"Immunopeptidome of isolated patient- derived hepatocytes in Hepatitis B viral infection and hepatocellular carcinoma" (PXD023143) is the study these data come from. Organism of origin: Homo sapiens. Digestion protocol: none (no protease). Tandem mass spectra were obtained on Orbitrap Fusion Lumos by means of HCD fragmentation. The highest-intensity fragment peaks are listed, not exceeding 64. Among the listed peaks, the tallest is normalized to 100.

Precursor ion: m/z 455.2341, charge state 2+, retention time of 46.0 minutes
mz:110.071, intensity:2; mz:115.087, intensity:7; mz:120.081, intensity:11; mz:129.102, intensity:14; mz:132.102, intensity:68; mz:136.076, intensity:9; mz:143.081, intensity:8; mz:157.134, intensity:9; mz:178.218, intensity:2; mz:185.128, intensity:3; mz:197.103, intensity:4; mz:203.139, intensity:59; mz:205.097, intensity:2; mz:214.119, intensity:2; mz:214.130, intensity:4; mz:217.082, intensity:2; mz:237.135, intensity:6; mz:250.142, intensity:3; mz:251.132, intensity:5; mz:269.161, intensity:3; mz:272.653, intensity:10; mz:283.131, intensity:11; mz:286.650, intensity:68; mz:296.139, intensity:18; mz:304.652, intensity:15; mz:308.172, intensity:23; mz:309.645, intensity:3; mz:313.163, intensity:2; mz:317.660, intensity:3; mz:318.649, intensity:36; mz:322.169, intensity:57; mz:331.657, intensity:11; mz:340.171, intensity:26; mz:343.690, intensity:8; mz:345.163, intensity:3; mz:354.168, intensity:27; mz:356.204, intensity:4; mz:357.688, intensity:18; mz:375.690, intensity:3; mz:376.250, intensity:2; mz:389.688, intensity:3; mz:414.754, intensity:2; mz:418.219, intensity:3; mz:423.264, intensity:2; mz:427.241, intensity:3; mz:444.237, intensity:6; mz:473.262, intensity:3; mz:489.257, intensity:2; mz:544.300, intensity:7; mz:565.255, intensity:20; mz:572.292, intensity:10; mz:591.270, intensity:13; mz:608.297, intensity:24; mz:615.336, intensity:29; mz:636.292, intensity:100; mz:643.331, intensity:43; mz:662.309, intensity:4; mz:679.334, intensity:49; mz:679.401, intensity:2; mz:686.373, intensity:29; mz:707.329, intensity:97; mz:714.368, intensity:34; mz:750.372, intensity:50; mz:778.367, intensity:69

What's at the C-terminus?
Leucine or isoleucine, written L/I.

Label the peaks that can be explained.
132.102 [y1 +L]; 203.139 [y2 +A]; 214.130 [b2 +GR]; 418.219 [b4 +FG]; 565.255 [b5 +M[Oxidation]]; 283.131 [b5^2]; 636.292 [b6 +A]; 318.649 [b6^2]; 707.329 [b7 +A]; 354.168 [b7^2]; 778.367 [b8 +A]; 389.688 [b8^2]; 185.128 [y2-H2O]; 197.103 [b2-NH3]; 572.292 [b6-CH4SO]; 309.645 [b6-H2O^2]; 643.331 [b7-CH4SO]; 345.163 [b7-H2O^2]; 714.368 [b8-CH4SO]; 608.297 [a6]; 679.334 [a7]; 750.372 [a8]; 115.087 [internal AA-CO]; 143.081 [internal AA]; 205.097 [internal FG]; 214.119 [internal AAA]; 120.081 [imm(F)]

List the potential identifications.
GRFGM[Oxidation]AAAL (99%)

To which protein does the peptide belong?
Very long-chain specific acyl-CoA dehydrogenase, mitochondrial (ACADVL, P49748), residues 340 to 348.

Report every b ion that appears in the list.
b2, b4, b5, b6, b7 and b8.